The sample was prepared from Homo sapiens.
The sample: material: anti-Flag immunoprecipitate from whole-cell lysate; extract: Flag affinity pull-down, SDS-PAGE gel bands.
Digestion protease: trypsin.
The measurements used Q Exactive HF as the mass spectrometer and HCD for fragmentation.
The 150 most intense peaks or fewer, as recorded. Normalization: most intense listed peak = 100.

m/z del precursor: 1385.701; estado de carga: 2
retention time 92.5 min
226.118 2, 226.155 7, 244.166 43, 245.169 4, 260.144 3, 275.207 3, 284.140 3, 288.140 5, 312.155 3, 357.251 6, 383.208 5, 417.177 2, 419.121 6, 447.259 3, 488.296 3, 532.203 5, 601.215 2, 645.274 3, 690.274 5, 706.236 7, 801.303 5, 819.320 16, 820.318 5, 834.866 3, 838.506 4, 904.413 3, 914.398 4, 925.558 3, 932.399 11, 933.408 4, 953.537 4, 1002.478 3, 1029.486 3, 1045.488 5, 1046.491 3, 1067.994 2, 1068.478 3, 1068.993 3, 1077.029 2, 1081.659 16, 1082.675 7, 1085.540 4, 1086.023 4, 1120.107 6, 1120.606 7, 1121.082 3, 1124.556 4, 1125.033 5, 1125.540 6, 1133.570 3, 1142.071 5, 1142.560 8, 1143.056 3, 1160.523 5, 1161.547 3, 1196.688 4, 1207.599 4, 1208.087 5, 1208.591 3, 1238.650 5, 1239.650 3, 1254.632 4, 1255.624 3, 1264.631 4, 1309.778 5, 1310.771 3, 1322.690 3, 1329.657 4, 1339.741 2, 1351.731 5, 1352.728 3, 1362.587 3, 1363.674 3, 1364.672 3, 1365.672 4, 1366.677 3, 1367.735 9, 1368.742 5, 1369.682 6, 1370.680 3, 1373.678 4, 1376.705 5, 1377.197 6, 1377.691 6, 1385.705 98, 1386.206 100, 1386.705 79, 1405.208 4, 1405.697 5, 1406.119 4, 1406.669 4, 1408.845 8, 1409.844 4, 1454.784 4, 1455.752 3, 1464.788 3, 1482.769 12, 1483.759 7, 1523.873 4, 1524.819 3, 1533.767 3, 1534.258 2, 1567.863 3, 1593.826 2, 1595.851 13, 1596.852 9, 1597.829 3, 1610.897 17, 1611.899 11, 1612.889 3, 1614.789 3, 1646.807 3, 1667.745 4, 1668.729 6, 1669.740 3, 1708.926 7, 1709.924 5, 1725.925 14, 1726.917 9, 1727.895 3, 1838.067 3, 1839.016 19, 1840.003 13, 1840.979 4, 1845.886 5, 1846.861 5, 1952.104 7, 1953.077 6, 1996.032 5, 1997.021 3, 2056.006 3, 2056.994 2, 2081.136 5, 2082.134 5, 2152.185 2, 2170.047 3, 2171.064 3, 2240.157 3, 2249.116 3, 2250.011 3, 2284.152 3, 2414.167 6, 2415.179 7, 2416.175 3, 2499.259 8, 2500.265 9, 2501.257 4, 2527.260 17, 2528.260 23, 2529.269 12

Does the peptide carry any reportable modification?
Yes: propionamide on C2.

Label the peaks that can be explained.
244.17 is y2 +PK; 357.25 is y3 +I; 488.30 is y4 +M; 925.56 is y8; 1081.66 is y9 +R; 1196.69 is y10 +D; 1309.78 is y11 +L; 1408.85 is y12 +V; 1523.87 is y13 +D; 1610.90 is y14 +S; 1725.93 is y15 +D; 1839.02 is y16 +L; 1952.10 is y17 +I; 2081.14 is y18 +E; 2152.19 is y19 +A; 1120.11 is y20(2+) +S; 288.14 is b2 +IC[Propionamide]; 417.18 is b3 +E; 532.20 is b4 +D; 690.27 is b6 +SA; 819.32 is b7 +E; 932.40 is b8 +I; 1045.49 is b9 +L; 1160.52 is b10 +D; 1362.59 is b12 +SD; 1845.89 is b16; 2056.01 is b18 +PL; 2170.05 is b19 +N; 1085.54 is b19(2+); 1142.07 is b20(2+) +I; 2414.17 is b21 +M; 1207.60 is b21(2+); 2527.26 is b22 +I; 226.16 is y2-H2O; 1708.93 is y15-NH3; 801.30 is b7-H2O; 914.40 is b8-H2O; 1077.03 is b19-NH3(2+); 1133.57 is b20-NH3(2+); 260.14 is a2; 904.41 is a8; 2499.26 is a22; 1376.71 is precursor-H2O(2+); 1385.71 is precursor(2+); 245.17 is y2 13C; 820.32 is b7 13C; 933.41 is b8 13C; 1046.49 is b9 13C; 1120.61 is y20(2+) 13C; 1310.77 is y11 13C; 1377.20 is precursor-H2O(2+) 13C; 1377.69 is precursor-H2O(2+) 13C2; 1386.21 is precursor(2+) 13C; 1386.71 is precursor(2+) 13C2; 1409.84 is y12 13C; 1611.90 is y14 13C; 1612.89 is y14 13C2; 1709.92 is y15-NH3 13C; 1726.92 is y15 13C; 2056.99 is b18 13C; 2082.13 is y18 13C; 2171.06 is b19 13C; 2415.18 is b21 13C; 2416.18 is b21 13C2; 2500.27 is a22 13C; 2501.26 is a22 13C2; 2528.26 is b22 13C; 2529.27 is b22 13C2

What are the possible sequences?
IC[Propionamide]EDSAEILDSDVLDRPLNIMIPK - confident

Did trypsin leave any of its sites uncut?
Zero.